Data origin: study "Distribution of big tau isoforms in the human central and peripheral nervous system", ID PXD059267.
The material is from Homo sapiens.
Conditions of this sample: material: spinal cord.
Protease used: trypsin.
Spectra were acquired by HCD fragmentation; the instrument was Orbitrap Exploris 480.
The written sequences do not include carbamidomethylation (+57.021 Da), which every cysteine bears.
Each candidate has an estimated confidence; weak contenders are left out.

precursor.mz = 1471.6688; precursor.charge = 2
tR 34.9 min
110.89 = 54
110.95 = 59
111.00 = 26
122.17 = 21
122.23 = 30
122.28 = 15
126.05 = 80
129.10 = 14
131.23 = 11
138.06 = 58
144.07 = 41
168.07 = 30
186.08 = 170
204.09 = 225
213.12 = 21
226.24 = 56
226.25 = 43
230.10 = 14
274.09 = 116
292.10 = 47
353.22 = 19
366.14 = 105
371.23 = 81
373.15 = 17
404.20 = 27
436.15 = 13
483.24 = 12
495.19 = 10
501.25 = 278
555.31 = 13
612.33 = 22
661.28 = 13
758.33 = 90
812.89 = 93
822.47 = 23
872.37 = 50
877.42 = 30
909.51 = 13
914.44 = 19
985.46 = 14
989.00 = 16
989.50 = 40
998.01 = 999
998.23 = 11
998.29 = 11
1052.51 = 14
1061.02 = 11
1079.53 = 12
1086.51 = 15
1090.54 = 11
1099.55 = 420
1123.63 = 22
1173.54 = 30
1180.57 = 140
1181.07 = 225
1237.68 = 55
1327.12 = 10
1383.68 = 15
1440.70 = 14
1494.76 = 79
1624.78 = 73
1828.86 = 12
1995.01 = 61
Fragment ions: 404.20 -> y_3+ +PCK, 501.25 -> y_4+ +P, 661.28 -> y_5+ +C, 758.33 -> y_6+ +P, 872.37 -> y_7+ +N, 985.46 -> y_8+ +I, 1086.51 -> y_9+ +T, 1173.54 -> y_10+ +S, 1383.68 -> y_12+ +PI, 1440.70 -> y_13+ +G, 1624.78 -> y_15+ +PS, 812.89 -> y_15++, 877.42 -> y_16++ +E, 371.23 -> b_3+ +KLE, 555.31 -> b_5+ +PS, 612.33 -> b_6+ +G, 822.47 -> b_8+ +PI, 909.51 -> b_9+ +S, 1123.63 -> b_11+ +TI, 1237.68 -> b_12+ +N, 1494.76 -> b_14+ +PC, 129.10 -> y_1-H2O+, 483.24 -> y_4-H2O+, 353.22 -> b_3-H2O+, 138.06 -> oxonium HexNAc fragment, 144.07 -> oxonium HexNAc fragment, 168.07 -> oxonium HexNAc-2H2O, 186.08 -> oxonium HexNAc-H2O, 204.09 -> oxonium HexNAc, 274.09 -> oxonium NeuAc-H2O, 292.10 -> oxonium NeuAc, 366.14 -> oxonium HexHexNAc, 998.01 -> Y0++, 1099.55 -> Y1++, 1995.01 -> Y0+
ID: KLEPSGPISTINPCPPCK, carrying O-linked sugar of composition HexNAc1Hex1NeuAc2 (+947.323 Da) at an undetermined site (90%)
Precursor neutral mass: 2941.323 Da